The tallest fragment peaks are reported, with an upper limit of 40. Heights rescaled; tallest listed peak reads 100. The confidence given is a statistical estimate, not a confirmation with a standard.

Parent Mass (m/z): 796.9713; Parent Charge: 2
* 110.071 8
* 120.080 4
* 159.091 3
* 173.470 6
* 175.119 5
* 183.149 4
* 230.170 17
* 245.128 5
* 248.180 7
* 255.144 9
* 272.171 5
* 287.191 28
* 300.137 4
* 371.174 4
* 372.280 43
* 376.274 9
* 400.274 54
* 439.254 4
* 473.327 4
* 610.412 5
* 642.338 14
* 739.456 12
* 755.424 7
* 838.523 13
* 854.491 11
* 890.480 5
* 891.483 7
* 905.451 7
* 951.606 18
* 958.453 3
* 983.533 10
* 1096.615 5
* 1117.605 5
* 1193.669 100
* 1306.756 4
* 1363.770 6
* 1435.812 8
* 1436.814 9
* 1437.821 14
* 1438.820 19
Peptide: (tmt)-GIPIEVLPMAAPR
Certainty: 99%
Not ruled out: none
Modified residues: a TMT 6/10/11-plex tag on the N-terminus
Elemental formula: C70[13C]4H126N17[15N]O18S
Calculated monoisotopic mass: 1591.9323 Da
Explained intensity: 74%
Backbone bonds with an ion: 9 of 12
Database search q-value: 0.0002
Taxon: Chaetomium thermophilum
Peak annotations:
1193.669,y11
400.274,b2
372.280,a2
287.191,b1
951.606,b7
230.170,whole tag
642.338,y6
838.523,b6
739.456,b5
854.491,y8
983.533,y9
255.144,y2-NH3
755.424,y7
175.119,y1
1096.615,y10
610.412,b4
272.171,y2
439.254,PIEV internal
1306.756,y12
300.137,PMA internal
371.174,PMAA internal

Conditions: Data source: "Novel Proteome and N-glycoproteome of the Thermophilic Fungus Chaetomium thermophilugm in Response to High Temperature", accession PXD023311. Sample organism: Thermochaetoides thermophila. Sample conditions: strain: CGMCC 3.17990; material: mycelium; medium: CCM medium; time: 3 days growth; temperature: 30, 50 and 55 °C mixed in one TMT set; fraction: 3. Proteins were proteolysed with trypsin. Fragmentation by HCD; spectra measured on Q Exactive Plus.